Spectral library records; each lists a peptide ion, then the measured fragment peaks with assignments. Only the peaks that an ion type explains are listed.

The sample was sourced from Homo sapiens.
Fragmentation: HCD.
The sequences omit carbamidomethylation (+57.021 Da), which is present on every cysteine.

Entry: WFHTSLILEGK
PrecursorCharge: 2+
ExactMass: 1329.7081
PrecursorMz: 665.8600
peaks:
  - mz: 110.0716
    intensity: 78
    assignment: "imm H"
  - mz: 120.0813
    intensity: 15
    assignment: "imm F"
  - mz: 129.1024
    intensity: 57
    assignment: "y1-H2O"
  - mz: 130.0864
    intensity: 33
    assignment: "y1-NH3"
  - mz: 147.1128
    intensity: 40
    assignment: "y1"
  - mz: 159.0915
    intensity: 26
    assignment: "imm W"
  - mz: 186.1243
    intensity: 19
    assignment: "y2-H2O"
  - mz: 204.1343
    intensity: 100
    assignment: "y2"
  - mz: 239.1142
    intensity: 21
    assignment: "internal HT"
  - mz: 243.1342
    intensity: 15
    assignment: "internal LE"
  - mz: 284.1599
    intensity: 12
    assignment: "internal TSL-H2O"
  - mz: 285.1344
    intensity: 20
    assignment: "internal FH"
  - mz: 302.1707
    intensity: 9
    assignment: "internal TSL"
  - mz: 306.1600
    intensity: 32
    assignment: "a2"
  - mz: 315.1662
    intensity: 36
    assignment: "y3-H2O"
  - mz: 333.1766
    intensity: 30
    assignment: "y3"
  - mz: 446.2605
    intensity: 32
    assignment: "y4"
  - mz: 453.2032
    intensity: 11
    assignment: "b3-H2O"
  - mz: 471.2140
    intensity: 44
    assignment: "b3"
  - mz: 473.2162
    intensity: 17
    assignment: "internal FHTS"
  - mz: 490.2829
    intensity: 70
    assignment: "y9-H2O 2+"
  - mz: 499.2884
    intensity: 75
    assignment: "y9 2+"
  - mz: 559.3442
    intensity: 13
    assignment: "y5"
  - mz: 563.8190
    intensity: 15
    assignment: "y10-H2O 2+"
  - mz: 572.8224
    intensity: 13
    assignment: "y10 2+"
  - mz: 641.2853
    intensity: 8
    assignment: "b5-H2O"
  - mz: 656.8586
    intensity: 11
    assignment: "p-H2O 2+"
  - mz: 657.3495
    intensity: 29
    assignment: "p-NH3 2+"
  - mz: 672.4297
    intensity: 12
    assignment: "y6"
  - mz: 754.3621
    intensity: 17
    assignment: "b6-H2O"
  - mz: 759.4631
    intensity: 42
    assignment: "y7"
  - mz: 772.3801
    intensity: 13
    assignment: "b6"
  - mz: 860.5090
    intensity: 81
    assignment: "y8"
  - mz: 867.4535
    intensity: 15
    assignment: "b7-H2O"
  - mz: 885.4636
    intensity: 15
    assignment: "b7"
  - mz: 979.5626
    intensity: 12
    assignment: "y9-H2O"
  - mz: 980.5434
    intensity: 11
    assignment: "b8-H2O"
  - mz: 997.5715
    intensity: 52
    assignment: "y9"
  - mz: 1144.6326
    intensity: 9
    assignment: "y10"
Match confidence: 99%

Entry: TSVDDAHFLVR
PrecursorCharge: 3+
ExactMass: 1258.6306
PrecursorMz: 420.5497
peaks:
  - mz: 110.0716
    intensity: 100
    assignment: "imm H"
  - mz: 120.0810
    intensity: 74
    assignment: "imm F"
  - mz: 158.0925
    intensity: 12
    assignment: "y1-NH3"
  - mz: 159.1128
    intensity: 62
    assignment: "internal SV-CO"
  - mz: 161.0920
    intensity: 49
    assignment: "a2"
  - mz: 169.0970
    intensity: 13
    assignment: "internal SV-H2O"
  - mz: 175.1190
    intensity: 66
    assignment: "y1"
  - mz: 187.1074
    intensity: 18
    assignment: "internal SV"
  - mz: 189.0870
    intensity: 19
    assignment: "b2"
  - mz: 209.1042
    intensity: 17
    assignment: "internal AH"
  - mz: 274.1868
    intensity: 12
    assignment: "y2"
  - mz: 330.1274
    intensity: 9
    assignment: "internal VDD"
  - mz: 336.2033
    intensity: 43
    assignment: "y5 2+"
  - mz: 371.7211
    intensity: 17
    assignment: "y6 2+"
  - mz: 387.2712
    intensity: 22
    assignment: "y3"
  - mz: 429.2343
    intensity: 11
    assignment: "y7 2+"
  - mz: 486.7484
    intensity: 33
    assignment: "y8 2+"
  - mz: 517.3142
    intensity: 8
    assignment: "y4-NH3"
  - mz: 534.3400
    intensity: 67
    assignment: "y4"
  - mz: 536.2778
    intensity: 11
    assignment: "y9 2+"
  - mz: 671.3969
    intensity: 29
    assignment: "y5"
  - mz: 742.4333
    intensity: 18
    assignment: "y6"
  - mz: 857.4609
    intensity: 15
    assignment: "y7"
  - mz: 972.4887
    intensity: 34
    assignment: "y8"
Match confidence: 99%

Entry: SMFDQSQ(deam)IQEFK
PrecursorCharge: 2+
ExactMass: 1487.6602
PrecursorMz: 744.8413
peaks:
  - mz: 120.0818
    intensity: 76
    assignment: "imm F"
  - mz: 129.1033
    intensity: 46
    assignment: "y1-H2O"
  - mz: 130.0869
    intensity: 10
    assignment: "y1-NH3"
  - mz: 147.1136
    intensity: 14
    assignment: "y1"
  - mz: 191.0854
    intensity: 100
    assignment: "a2"
  - mz: 219.0809
    intensity: 69
    assignment: "b2"
  - mz: 258.1100
    intensity: 11
    assignment: "internal QE"
  - mz: 263.1028
    intensity: 9
    assignment: "internal FD"
  - mz: 294.1830
    intensity: 55
    assignment: "y2"
  - mz: 405.2190
    intensity: 18
    assignment: "y3-H2O"
  - mz: 534.2569
    intensity: 16
    assignment: "y4-NH3"
  - mz: 551.2818
    intensity: 44
    assignment: "y4"
  - mz: 664.3724
    intensity: 43
    assignment: "y5"
  - mz: 880.4528
    intensity: 87
    assignment: "y7"
  - mz: 1008.4951
    intensity: 17
    assignment: "y8"
  - mz: 1123.5361
    intensity: 75
    assignment: "y9"
  - mz: 1270.5955
    intensity: 19
    assignment: "y10"
Match confidence: 95%

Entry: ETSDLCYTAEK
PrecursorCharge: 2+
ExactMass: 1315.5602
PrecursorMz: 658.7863
peaks:
  - mz: 102.0551
    intensity: 38
    assignment: "a1"
  - mz: 129.1023
    intensity: 69
    assignment: "y1-H2O"
  - mz: 130.0862
    intensity: 36
    assignment: "y1-NH3"
  - mz: 133.0428
    intensity: 22
    assignment: "imm C(cam)"
  - mz: 136.0757
    intensity: 31
    assignment: "imm Y"
  - mz: 147.1126
    intensity: 61
    assignment: "y1"
  - mz: 173.0920
    intensity: 20
    assignment: "internal TA"
  - mz: 175.0713
    intensity: 11
    assignment: "internal SD-CO"
  - mz: 201.0870
    intensity: 10
    assignment: "internal AE"
  - mz: 203.0666
    intensity: 29
    assignment: "internal SD"
  - mz: 203.1024
    intensity: 47
    assignment: "a2"
  - mz: 213.0867
    intensity: 64
    assignment: "b2-H2O"
  - mz: 231.0973
    intensity: 22
    assignment: "b2"
  - mz: 258.1442
    intensity: 30
    assignment: "y2-H2O"
  - mz: 274.1224
    intensity: 10
    assignment: "internal LC"
  - mz: 276.1553
    intensity: 27
    assignment: "y2"
  - mz: 296.1068
    intensity: 10
    assignment: "internal CY-CO"
  - mz: 300.1187
    intensity: 14
    assignment: "b3-H2O"
  - mz: 324.1018
    intensity: 11
    assignment: "internal CY"
  - mz: 347.1920
    intensity: 51
    assignment: "y3"
  - mz: 407.1371
    intensity: 18
    assignment: "internal CYT-H2O"
  - mz: 415.1451
    intensity: 68
    assignment: "b4-H2O"
  - mz: 425.1469
    intensity: 14
    assignment: "internal CYT"
  - mz: 448.2402
    intensity: 61
    assignment: "y4"
  - mz: 611.3032
    intensity: 61
    assignment: "y5"
  - mz: 754.3123
    intensity: 11
    assignment: "y6-NH3"
  - mz: 771.3339
    intensity: 100
    assignment: "y6"
  - mz: 884.4166
    intensity: 40
    assignment: "y7"
  - mz: 999.4409
    intensity: 24
    assignment: "y8"
  - mz: 1086.4762
    intensity: 39
    assignment: "y9"
Match confidence: 99%